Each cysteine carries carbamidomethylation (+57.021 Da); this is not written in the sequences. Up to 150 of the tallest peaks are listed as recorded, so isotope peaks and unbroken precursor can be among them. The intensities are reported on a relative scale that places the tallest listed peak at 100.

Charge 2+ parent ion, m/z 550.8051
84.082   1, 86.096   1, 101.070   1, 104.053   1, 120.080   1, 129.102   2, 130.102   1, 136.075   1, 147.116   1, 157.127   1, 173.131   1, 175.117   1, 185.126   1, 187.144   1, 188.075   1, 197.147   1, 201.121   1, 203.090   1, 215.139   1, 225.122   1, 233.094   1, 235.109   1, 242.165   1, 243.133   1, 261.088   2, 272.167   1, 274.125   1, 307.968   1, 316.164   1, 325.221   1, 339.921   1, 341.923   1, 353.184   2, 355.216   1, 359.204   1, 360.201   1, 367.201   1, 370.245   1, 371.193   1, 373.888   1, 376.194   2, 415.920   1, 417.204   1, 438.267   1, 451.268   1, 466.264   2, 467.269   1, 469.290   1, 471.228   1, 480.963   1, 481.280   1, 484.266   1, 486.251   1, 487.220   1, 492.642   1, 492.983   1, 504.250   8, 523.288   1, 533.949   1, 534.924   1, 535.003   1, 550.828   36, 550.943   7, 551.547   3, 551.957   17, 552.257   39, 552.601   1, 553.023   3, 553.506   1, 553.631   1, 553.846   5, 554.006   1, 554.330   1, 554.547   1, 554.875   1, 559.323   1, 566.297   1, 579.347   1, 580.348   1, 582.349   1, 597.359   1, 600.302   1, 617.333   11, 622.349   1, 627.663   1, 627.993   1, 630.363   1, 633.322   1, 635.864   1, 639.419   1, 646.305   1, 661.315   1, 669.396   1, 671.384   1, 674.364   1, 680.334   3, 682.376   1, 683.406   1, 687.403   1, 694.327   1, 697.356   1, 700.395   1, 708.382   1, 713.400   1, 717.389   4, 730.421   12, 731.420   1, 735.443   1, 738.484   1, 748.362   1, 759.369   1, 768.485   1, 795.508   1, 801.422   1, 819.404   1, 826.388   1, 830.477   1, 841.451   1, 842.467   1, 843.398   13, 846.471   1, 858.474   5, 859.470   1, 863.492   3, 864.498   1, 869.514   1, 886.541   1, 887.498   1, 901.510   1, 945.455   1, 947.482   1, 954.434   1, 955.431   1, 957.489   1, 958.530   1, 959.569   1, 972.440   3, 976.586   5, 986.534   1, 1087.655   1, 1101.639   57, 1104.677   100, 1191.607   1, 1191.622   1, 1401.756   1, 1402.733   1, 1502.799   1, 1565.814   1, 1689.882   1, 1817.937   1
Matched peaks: imm. L/I = 86.096; imm. Q = 101.070; y1 = 175.117; a2 = 215.139; b2-H2O = 225.122; b2 = 243.133; b3-H2O = 353.184; b3 = 371.193; y3 = 376.194; b4-H2O = 466.264; b4-H2O isotope = 467.269; y4-NH3 = 487.220; y4 = 504.250; b5-H2O = 579.347; b5-H2O isotope = 580.348; b5 = 597.359; y5-NH3 = 600.302; y5 = 617.333; b6-NH3 = 708.382; y6 = 730.421; y6 isotope = 731.420; y7-NH3 = 841.451; y7 = 858.474; y7 isotope = 859.470
Shortlist:
1) ELQLLQSNR, 99%
Modified residues: none | Calculated monoisotopic mass: 1099.5986 Da | Precursor error: -2.7 ppm | Matched intensity: 13% | Cleavages seen: 6 of 8 | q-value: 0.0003 | Residues the ladder does not order: E1-L2, S7-N8

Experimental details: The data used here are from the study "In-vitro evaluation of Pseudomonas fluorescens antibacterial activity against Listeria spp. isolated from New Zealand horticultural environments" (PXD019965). Organism of origin: Pseudomonas fluorescens. The sample: material: cells; medium: BHI broth; time: 24 h growth; extract: whole-cell lysate, tryptic digest. Protease for the digest: trypsin. The mass spectrometer was TripleTOF 6600.